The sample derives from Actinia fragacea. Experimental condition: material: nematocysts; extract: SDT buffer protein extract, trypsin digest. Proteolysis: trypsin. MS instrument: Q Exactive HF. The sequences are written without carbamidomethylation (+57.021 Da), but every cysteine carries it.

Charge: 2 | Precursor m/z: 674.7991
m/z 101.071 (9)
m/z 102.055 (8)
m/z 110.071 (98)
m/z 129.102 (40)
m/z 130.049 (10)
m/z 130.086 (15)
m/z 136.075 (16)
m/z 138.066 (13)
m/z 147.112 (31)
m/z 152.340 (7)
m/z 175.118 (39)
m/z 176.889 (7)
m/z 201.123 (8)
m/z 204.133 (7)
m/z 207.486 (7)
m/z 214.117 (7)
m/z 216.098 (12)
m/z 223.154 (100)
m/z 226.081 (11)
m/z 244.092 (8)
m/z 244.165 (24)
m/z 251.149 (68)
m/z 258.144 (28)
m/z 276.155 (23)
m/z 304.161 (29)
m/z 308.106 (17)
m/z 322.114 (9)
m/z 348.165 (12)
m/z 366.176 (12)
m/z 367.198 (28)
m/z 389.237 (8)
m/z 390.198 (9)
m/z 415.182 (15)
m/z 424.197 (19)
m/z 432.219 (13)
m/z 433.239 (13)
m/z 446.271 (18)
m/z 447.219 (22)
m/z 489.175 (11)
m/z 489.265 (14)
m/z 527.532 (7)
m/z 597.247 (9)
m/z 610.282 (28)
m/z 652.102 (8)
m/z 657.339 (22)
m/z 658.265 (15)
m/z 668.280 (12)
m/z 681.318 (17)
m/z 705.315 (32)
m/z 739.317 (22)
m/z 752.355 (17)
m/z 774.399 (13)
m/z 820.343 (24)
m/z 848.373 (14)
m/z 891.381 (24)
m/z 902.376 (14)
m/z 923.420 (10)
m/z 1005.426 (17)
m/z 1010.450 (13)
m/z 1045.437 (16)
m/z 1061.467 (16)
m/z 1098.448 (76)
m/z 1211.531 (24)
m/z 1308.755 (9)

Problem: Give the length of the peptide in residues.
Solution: 12 amino acid residues.

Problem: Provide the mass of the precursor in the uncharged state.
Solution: 1347.584 Da, where the mass equals 2 times (m/z − 1.00728).

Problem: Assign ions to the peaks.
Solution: {"102.055": "Imm-E", "110.071": "Imm-H", "129.102": "y1-H2O", "130.086": "y1-NH3", "136.075": "Imm-Y", "147.112": "y1", "214.117": "internal AAA", "216.098": "internal NE-CO", "223.154": "a2", "226.081": "internal NE-H2O", "244.092": "internal NE", "251.149": "b2", "258.144": "y2-H2O", "276.155": "y2", "348.165": "b3-H2O", "366.176": "b3", "390.198": "y3", "447.219": "y4", "597.247": "b5", "610.282": "y5", "668.280": "b6", "681.318": "y6", "739.317": "b7", "752.355": "y7", "902.376": "b8", "1098.448": "y10", "1211.531": "y11"}

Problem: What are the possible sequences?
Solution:
- HIDCAAAYGNEK (prob. 99%)

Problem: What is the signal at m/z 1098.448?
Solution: m/z: 1098.448 | Ion: y10 | Description: the last 10 residues (DCAAAYGNEK), charge 1+

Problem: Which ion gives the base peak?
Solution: The ion a2 accounts for m/z 223.154: the first 2 residues (HI), charge 1+, minus CO.

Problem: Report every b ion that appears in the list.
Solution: b2, b3, b5, b6, b7 and b8.

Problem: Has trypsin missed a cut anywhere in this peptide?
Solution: No.